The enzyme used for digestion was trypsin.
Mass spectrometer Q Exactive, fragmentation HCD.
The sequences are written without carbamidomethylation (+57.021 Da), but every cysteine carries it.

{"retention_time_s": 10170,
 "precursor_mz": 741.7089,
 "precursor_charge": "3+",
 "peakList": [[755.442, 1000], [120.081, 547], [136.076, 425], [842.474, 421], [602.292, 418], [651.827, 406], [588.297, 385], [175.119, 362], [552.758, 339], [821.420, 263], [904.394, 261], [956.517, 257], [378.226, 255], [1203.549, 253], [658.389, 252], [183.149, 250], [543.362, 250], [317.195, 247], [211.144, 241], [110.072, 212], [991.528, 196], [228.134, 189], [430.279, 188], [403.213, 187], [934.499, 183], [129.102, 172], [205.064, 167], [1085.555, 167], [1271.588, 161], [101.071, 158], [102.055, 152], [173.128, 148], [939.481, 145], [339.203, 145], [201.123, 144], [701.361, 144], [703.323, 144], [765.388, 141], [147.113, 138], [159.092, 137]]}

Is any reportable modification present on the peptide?
Yes. Reportable: oxidation on M10.

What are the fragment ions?
y1 = 175.119, y3 = 317.195, y4 = 430.279, y5 = 543.362, y6 = 658.389, y7 = 755.442, y7++ = 378.226, y8 = 842.474, y9 = 956.517, y10 = 1085.555, b7 = 821.420, b8 = 934.499, b9 = 991.528, int PL-CO = 183.149, int GM(+15.99) = 205.064, int PL = 211.144, int PLQ = 339.203, imm(Q) = 101.071, imm(E) = 102.055, imm(F) = 120.081, imm(Y) = 136.076

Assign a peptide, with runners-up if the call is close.
YPLQTFAIGM(+15.99)ENSPDLLAAR (99%)

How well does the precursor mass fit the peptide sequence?
The expected m/z is 741.7087, making the error +0.3 ppm.

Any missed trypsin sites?
None.

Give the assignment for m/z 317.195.
The peak at m/z 317.195 belongs to y3, i.e. the last 3 residues (AAR), charge 1+.